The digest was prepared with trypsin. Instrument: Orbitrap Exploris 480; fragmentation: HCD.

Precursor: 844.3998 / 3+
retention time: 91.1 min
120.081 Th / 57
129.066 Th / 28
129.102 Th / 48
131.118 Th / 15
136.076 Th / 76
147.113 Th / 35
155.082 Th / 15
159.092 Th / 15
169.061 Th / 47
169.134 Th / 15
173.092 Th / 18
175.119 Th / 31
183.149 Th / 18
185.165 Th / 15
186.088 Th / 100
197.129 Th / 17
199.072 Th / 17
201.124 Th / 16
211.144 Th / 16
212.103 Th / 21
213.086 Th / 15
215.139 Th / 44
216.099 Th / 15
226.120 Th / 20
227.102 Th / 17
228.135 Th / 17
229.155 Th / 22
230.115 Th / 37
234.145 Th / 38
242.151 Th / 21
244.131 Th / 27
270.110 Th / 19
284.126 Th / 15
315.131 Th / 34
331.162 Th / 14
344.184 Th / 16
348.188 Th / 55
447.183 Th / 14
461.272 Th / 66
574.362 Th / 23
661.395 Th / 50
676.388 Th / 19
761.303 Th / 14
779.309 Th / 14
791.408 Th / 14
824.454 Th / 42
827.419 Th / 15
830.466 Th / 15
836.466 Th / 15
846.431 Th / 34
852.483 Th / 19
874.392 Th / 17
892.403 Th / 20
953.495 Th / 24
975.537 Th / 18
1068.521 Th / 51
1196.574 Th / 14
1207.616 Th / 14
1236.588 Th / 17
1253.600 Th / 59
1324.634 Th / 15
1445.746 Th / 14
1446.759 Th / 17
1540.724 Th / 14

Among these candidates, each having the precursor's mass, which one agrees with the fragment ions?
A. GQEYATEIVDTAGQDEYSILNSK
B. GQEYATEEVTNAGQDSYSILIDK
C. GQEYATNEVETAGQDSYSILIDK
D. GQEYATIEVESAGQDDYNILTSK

GQEYATEIVDTAGQDEYSILNSK, candidate A. Matched b and y ions: 16 for A, 4 for B, 3 for C and 11 for D.

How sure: confident, 99%
Ion assignments: 129.066 (int. AG), 129.102 (y1-H2O), 136.076 (imm(Y)), 147.113 (y1), 155.082 (int. AT-H2O), 169.061 (b2-NH3), 173.092 (int. AT), 186.088 (b2), 201.124 (int. SI), 212.103 (int. TAG-H2O), 228.135 (int. LN), 230.115 (int. TAG), 234.145 (y2), 315.131 (b3), 331.162 (y3-NH3), 344.184 (int. TEI), 348.188 (y3), 461.272 (y4), 574.362 (y5), 661.395 (y6), 761.303 (b7-H2O), 824.454 (y7), 874.392 (b8-H2O), 892.403 (b8), 953.495 (y8), 1068.521 (y9), 1196.574 (y10), 1236.588 (y11-NH3), 1253.600 (y11), 1324.634 (y12), 1540.724 (y14)